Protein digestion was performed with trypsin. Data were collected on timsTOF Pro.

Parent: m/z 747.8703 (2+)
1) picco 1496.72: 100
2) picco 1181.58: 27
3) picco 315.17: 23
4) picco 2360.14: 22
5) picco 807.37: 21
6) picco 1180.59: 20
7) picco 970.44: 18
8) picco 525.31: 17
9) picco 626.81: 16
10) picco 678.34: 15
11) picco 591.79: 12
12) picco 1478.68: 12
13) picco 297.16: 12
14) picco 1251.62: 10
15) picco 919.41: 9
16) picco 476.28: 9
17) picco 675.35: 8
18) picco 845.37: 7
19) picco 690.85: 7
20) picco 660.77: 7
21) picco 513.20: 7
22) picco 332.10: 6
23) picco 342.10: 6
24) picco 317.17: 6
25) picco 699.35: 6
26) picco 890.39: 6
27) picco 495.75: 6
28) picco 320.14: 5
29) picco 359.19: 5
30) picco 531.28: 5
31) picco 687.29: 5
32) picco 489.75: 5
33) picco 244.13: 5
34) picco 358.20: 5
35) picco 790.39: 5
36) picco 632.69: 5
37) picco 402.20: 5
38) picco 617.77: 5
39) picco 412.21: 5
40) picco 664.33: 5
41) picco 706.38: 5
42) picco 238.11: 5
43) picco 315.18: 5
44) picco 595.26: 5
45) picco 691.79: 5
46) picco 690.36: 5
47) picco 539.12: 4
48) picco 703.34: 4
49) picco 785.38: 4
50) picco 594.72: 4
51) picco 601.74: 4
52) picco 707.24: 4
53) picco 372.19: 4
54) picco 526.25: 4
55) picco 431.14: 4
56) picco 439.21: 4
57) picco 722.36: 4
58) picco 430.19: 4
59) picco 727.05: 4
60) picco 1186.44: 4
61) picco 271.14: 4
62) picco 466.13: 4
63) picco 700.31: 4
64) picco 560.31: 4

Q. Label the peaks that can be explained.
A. 476.28 y4; 678.34 y6; 807.37 y7; 970.44 y8; 1180.59 y10; 1251.62 y11; 690.36 y12^2+; 244.13 b2; 315.17 b3; 412.21 b4; 525.31 b5; 297.16 b3-H2O

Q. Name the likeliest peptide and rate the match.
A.
  DKAPIYESDETVK | very strong

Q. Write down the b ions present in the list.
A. b2, b3, b4 and b5.

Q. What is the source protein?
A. Vacuolar protein sorting-associated protein 26 (vps26, Q10243), residues 34 to 46.

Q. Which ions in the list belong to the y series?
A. y4, y6, y7, y8, y10, y11 and y12.

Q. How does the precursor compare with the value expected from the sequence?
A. +0.7 ppm, based on a calculated m/z of 747.8698.